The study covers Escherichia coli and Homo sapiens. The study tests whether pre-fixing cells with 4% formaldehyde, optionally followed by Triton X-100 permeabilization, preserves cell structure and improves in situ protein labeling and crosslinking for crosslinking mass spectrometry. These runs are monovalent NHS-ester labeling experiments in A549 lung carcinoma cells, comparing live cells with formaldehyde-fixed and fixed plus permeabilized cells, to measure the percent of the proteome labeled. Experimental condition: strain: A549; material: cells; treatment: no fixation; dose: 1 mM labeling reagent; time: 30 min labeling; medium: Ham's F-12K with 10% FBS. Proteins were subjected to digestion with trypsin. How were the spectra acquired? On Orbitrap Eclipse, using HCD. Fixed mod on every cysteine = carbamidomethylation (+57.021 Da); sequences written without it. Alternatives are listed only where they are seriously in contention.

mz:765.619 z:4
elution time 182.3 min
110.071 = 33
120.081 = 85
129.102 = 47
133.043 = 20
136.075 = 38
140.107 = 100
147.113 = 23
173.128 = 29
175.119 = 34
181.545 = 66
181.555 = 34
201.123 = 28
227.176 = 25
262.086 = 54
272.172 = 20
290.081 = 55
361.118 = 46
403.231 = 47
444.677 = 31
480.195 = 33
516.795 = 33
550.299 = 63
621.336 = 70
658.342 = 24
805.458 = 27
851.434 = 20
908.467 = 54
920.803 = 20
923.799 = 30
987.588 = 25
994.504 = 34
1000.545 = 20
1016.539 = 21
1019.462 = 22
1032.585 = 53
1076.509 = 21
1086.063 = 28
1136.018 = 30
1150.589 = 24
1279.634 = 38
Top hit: CEAFGWHAIIVDGHSVEELCKAFGQAK
Match confidence: 0.90
Runners-up: none in contention
Mods: only the fixed ones | Molecular formula: C136H203N37O40S2 | Bonds covered: 11 of 26 | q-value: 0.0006 | Protein match: Transketolase (TKT, P29401) | Observed mass: 3058.447 Da | Order taken from the database: C1-E2, G5-H7, I10-E18, L19-K21, G24-A26
Peak annotations:
| m/z | ion |
|---|---|
| 110.071 | immonium H |
| 120.081 | immonium F |
| 129.102 | y(1)-18 |
| 133.043 | a(1) |
| 147.113 | y(1) |
| 201.123 | y(2)-17 |
| 227.176 | II internal |
| 262.086 | a(2) |
| 290.081 | b(2) |
| 361.118 | b(3) |
| 403.231 | y(4) |
| 444.677 | b(7)(2+) |
| 480.195 | b(8)(2+) |
| 550.299 | y(5) |
| 621.336 | y(6) |
| 851.434 | y(23)(3+) |
| 994.504 | y(18)(2+) |
| 1019.462 | b(18)(2+) |